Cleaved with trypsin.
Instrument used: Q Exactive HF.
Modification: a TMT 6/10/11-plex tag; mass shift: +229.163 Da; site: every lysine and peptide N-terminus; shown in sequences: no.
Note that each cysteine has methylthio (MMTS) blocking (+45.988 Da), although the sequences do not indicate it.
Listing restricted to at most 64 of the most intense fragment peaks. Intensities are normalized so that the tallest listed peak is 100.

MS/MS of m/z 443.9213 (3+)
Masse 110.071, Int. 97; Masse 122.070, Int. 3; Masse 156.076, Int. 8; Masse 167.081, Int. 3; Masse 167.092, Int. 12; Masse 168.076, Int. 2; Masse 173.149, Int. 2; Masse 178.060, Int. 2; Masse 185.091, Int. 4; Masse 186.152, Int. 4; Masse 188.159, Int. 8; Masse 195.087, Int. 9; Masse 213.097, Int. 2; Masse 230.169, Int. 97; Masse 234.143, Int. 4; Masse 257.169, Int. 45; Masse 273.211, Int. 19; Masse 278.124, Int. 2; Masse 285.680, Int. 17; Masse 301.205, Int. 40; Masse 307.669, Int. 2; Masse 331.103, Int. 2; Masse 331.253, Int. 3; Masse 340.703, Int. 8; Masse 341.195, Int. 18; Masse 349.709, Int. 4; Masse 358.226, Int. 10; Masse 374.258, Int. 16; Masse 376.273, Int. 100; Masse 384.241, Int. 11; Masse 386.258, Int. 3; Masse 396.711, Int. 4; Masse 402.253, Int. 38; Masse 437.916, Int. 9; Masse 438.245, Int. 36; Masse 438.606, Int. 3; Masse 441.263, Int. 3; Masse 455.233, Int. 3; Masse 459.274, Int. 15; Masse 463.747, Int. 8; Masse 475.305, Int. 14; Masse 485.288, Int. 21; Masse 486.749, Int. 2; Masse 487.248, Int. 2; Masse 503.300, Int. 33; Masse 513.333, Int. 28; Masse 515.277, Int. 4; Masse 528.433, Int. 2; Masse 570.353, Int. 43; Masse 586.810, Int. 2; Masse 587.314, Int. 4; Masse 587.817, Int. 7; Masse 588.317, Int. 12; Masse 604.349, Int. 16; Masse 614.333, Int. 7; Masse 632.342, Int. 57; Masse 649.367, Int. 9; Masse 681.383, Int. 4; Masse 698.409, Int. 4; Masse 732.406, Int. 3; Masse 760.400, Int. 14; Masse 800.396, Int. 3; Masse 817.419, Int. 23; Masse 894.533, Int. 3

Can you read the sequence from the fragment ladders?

At charge 3+, a precursor m/z of 443.9213 gives a neutral mass of 1328.742 Da.

y ions read from the C-terminal end; the starting point is water plus a proton (19.018):
y1 376.273: +357.255 = K(+229.16)
y2 513.333: +137.060 = H
y3 570.353: +57.020 = G
y4 698.409: +128.056 = Q
MH+ exceeds the last y ion by 631.34, corresponding to a gap of unknown composition

b series, reading in from the N-terminus, initial value a proton (1.007):
b1 301.205: +300.198 = A with the terminal +229.16
b2 402.253: +101.048 = T
b3 503.300: +101.047 = T
b4 632.342: +129.042 = E
b5 760.400: +128.058 = Q
b6 817.419: +57.019 = G
From the final b ion to the whole peptide (MH+ minus water): 494.32 = a gap consistent with H + K(+229.16)

Result: ATTEQGHK, 1328.745 Da (calculated).

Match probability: 99%
Assigned peaks: 376.273 y1 | 513.333 y2 | 257.169 y2 2+ | 570.353 y3 | 285.680 y3 2+ | 698.409 y4 | 349.709 y4 2+ | 515.277 y7 2+ | 301.205 b1 | 402.253 b2 | 503.300 b3 | 632.342 b4 | 760.400 b5 | 817.419 b6 | 681.383 y4-NH3 | 341.195 y4-NH3 2+ | 384.241 b2-H2O | 485.288 b3-H2O | 614.333 b4-H2O | 800.396 b6-NH3 | 273.211 a1 | 374.258 a2 | 475.305 a3 | 604.349 a4 | 732.406 a5 | 437.916 prec-H2O 3+ | 438.245 prec-NH3 3+ | 167.092 int GH-CO | 195.087 int GH | 110.071 immonium H | 230.169 whole tag